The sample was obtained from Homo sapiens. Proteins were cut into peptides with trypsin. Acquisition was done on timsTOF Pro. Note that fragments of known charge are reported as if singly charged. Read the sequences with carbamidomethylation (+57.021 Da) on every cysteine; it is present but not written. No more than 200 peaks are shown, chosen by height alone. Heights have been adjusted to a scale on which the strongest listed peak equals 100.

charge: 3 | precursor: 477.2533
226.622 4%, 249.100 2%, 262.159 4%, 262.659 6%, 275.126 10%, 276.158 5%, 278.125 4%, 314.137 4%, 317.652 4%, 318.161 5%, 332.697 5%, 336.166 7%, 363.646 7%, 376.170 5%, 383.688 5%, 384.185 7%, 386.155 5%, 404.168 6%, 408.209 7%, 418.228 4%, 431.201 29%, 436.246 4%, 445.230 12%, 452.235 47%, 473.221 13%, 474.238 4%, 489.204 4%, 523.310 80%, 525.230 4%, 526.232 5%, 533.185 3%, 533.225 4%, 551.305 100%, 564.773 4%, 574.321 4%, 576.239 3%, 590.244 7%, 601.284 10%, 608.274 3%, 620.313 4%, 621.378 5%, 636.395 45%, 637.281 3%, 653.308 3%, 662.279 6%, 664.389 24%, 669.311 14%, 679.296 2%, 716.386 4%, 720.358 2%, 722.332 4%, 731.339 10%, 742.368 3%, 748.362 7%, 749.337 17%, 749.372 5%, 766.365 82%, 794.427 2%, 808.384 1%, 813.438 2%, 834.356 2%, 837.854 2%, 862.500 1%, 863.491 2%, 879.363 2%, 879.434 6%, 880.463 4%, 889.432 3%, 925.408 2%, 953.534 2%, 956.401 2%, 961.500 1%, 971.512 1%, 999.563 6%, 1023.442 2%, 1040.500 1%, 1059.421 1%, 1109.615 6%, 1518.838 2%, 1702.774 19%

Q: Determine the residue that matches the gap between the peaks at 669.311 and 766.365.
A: The separation is 97.054, consistent with proline (P) at residue mass 97.053.

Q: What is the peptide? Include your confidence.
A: RHTGVIPTHHQF
Estimated probability: 99%

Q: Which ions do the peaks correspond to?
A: 551.305 is b5+; 766.365 is y6+; 523.310 is a5+; 452.235 is b4+; 636.395 is a6+; 431.201 is y3+; 664.389 is b6+; 749.337 is y6-NH3+; 669.311 is y5+; 601.284 is internal PTHHQ; 275.126 is internal HH; 336.166 is internal PTH; 748.362 is y6-H2O+; 999.563 is b9+; 879.434 is y7+; 749.372 is y6-H2O+ 13C; 332.697 is b6++; 383.688 is y6++; 276.158 is b5++; 226.622 is b4++; 961.500 is y8-NH3+; 862.500 is b8+

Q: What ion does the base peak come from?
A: m/z 551.305 is labelled b5+, which refers to the first 5 residues (RHTGV), charge 1+.

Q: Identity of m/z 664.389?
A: m/z 664.389 is identified as b6+, representing the first 6 residues (RHTGVI), charge 1+.

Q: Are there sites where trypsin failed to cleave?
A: The chain stayed uncut after R1, which makes 1.